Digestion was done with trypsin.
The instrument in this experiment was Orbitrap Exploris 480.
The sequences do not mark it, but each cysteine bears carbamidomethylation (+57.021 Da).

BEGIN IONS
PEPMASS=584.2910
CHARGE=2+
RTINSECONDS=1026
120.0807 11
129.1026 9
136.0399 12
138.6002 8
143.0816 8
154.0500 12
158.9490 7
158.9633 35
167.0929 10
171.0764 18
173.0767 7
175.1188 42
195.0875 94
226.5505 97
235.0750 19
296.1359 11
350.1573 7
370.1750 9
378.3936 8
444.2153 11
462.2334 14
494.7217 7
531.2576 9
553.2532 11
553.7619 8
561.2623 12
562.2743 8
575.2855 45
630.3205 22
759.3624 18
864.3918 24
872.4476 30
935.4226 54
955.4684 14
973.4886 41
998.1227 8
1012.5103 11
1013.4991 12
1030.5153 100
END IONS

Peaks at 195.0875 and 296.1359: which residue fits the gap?
The residue mass of threonine (T) is 101.0477, which matches the gap of 101.0484.

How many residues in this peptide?
It contains 11 residues.

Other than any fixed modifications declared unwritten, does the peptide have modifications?
No, none to report.

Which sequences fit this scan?
1. HGTLESVGPDR (prob. 0.99)

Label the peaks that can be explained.
167.0929 is a(2) | 175.1188 is y(1) | 195.0875 is b(2) | 296.1359 is b(3) | 370.1750 is y(3)-NH3 | 444.2153 is y(4) | 575.2855 is precursor-H2O++ | 630.3205 is y(6) | 759.3624 is y(7) | 872.4476 is y(8) | 973.4886 is y(9) | 1012.5103 is y(10)-H2O | 1030.5153 is y(10)

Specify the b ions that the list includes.
b2 and b3.

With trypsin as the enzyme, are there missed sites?
No missed cleavages.

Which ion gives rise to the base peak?
m/z 1030.5153 is due to y(10), that is, the last 10 residues (GTLESVGPDR), charge 1+.